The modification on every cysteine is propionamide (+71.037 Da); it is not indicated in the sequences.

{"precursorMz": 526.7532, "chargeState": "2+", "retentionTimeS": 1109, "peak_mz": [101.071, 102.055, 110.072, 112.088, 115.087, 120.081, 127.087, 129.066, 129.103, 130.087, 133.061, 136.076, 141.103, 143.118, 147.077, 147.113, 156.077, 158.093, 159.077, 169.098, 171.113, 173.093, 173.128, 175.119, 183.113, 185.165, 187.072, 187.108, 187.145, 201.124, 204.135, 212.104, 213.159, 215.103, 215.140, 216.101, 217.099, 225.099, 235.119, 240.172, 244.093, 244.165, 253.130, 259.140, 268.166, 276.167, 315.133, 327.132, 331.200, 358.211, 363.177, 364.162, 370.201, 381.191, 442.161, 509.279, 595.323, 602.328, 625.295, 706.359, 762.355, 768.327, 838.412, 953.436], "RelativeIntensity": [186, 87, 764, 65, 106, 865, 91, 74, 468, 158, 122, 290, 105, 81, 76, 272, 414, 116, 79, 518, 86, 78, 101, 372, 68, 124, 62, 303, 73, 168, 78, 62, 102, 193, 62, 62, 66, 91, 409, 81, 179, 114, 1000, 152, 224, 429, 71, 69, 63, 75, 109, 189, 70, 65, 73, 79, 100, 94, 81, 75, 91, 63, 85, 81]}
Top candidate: VDDQTLQPH, probability 99%
Modifications: none; Bond coverage: 6 of 8; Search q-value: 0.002; Neutral mass: 1051.492 Da; Order taken from the database: D3-Q4, T5-L6
Identified fragments:
imm Q 101.07
imm H 110.07
y1 156.08
a2 187.11
b2 215.10
y2-H2O 235.12
y2 253.13
y3-H2O 363.18
y3-NH3 364.16
y3 381.19
y5 595.32
y6-NH3 706.36
y7 838.41
y8 953.44

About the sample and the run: Proteolysis: trypsin. Mass spectrometer: Q Exactive.